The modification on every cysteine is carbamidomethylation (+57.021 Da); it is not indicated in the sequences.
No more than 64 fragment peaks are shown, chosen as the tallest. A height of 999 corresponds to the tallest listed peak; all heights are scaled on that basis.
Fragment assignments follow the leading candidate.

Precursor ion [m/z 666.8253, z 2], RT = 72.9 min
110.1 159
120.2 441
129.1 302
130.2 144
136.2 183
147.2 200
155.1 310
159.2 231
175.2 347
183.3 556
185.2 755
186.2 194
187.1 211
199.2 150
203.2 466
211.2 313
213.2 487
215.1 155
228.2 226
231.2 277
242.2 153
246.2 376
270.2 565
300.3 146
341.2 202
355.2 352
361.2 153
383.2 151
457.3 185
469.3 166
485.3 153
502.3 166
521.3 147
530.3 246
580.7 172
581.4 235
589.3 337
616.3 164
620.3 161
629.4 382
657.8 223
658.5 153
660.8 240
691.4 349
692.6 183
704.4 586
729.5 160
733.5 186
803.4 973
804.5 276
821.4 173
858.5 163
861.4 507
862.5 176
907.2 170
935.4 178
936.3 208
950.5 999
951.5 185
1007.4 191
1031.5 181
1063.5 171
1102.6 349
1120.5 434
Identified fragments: 120.2 F immonium, 155.1 b2-H2O, 175.2 y1, 228.2 y2-H2O, 242.2 a3, 246.2 y2, 270.2 b3, 361.2 y3, 383.2 b4, 502.3 a5, 530.3 b5, 589.3 y5, 629.4 b6, 657.8 prec-H2O^2+, 704.4 y6, 803.4 y7, 804.5 y7 13C, 950.5 y8, 951.5 y8 13C, 1063.5 y9
Leading candidate: DGPLFVDLDDAR [0.99]
Mods: none
Matched intensity: 40%
Backbone bonds with an ion: 8 of 11
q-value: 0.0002
Precursor neutral mass: 1331.636 Da
Residues whose order the peaks leave open: D1-P3, L8-D9

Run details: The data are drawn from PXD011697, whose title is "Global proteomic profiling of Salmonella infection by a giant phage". Sample species: Salmonella phage SPN3US. Peptides were generated by digestion with trypsin. The spectra were recorded on Orbitrap Fusion Lumos. The fragment scans are low resolution (about ±0.5 m/z).